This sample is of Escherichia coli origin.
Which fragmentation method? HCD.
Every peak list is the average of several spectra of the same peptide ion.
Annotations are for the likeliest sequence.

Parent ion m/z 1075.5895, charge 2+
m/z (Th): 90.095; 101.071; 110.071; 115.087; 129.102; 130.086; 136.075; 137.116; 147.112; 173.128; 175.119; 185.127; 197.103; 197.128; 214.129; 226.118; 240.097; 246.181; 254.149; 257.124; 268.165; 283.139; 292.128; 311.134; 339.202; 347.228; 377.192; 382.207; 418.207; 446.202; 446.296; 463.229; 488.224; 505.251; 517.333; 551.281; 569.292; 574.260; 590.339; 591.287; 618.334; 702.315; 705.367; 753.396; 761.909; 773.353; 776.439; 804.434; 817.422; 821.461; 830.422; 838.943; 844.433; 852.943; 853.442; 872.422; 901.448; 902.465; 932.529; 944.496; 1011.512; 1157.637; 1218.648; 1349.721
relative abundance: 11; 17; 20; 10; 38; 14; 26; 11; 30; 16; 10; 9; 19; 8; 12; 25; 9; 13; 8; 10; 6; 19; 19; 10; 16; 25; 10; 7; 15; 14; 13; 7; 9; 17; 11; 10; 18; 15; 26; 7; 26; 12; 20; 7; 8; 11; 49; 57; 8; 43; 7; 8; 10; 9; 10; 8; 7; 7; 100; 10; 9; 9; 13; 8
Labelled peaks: y1 +K (147.112) | y2 +V (246.181) | y3 +T (347.228) | y4 +V (446.296) | y5 +A (517.333) | y11 (1218.648) | b2 +GR (214.129) | b3 +Y (377.192) | b4 +Q (505.251) | b5 +I (618.334) | b6 +S (705.367) | b7 +V (804.434) | b8 +K (932.529) | b10 +PQ (1157.637) | b13^2+ +GYQ (753.396) | b14^2+ +Q (817.422) | b15^2+ +A (852.943) | y1-H2O (129.102) | y1-NH3 (130.086) | b2-NH3 (197.103) | b4-NH3 (488.224) | b15-NH3^2+ (844.433) | b17-NH3^2+ (944.496) | a5 (590.339) | a7 (776.439) | int PQ (226.118) | int QQ (257.124) | int PQG (283.139) | int YQ (292.128) | int PQGY (446.202) | int PQGYQ (574.260) | int PQGYQQ (702.315) | imm Q (101.071) | imm Y (136.075) | b15^2+ 13C (853.442)
Proposed sequence: GRYQISVKPQGYQQAVTVK - 0.99
Mods: none | Theoretical neutral mass: 2149.1644 Da | Matched intensity: 69% | Organism: Escherichia coli | Order not fixed by the main ion series: G1-R2, P9-Q10, G11-Q13